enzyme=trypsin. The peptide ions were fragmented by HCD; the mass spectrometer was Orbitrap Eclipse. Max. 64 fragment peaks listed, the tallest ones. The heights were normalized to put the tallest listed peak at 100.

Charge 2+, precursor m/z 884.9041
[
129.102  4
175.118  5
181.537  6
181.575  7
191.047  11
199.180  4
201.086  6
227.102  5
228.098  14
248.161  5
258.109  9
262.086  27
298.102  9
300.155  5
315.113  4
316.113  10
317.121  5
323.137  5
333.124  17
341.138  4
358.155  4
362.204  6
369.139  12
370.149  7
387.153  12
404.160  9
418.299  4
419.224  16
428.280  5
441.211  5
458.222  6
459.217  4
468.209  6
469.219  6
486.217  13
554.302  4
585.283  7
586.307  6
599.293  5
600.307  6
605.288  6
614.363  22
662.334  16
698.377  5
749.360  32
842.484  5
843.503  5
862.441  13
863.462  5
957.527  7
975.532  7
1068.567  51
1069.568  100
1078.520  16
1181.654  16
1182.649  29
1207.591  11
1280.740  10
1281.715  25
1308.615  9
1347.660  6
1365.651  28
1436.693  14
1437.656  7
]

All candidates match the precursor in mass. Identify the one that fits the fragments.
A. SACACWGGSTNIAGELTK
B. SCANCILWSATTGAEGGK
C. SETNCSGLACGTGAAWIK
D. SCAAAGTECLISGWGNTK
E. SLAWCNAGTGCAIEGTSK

SCAAAGTECLISGWGNTK, choice D. Matched b and y ion counts: 4 for A, 2 for B, 0 for C, 16 for D and 0 for E.

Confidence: 0.99
What each peak is:
y1-H2O	129.102
b2	191.047
y2	248.161
b3	262.086
b4-H2O	315.113
b4	333.124
y3	362.204
b5	404.160
y4	419.224
y6	662.334
y7	749.360
y8	862.441
y9-H2O	957.527
y9	975.532
y10	1078.520
y11	1207.591
y12	1308.615
y13-H2O	1347.660
y13	1365.651
y14	1436.693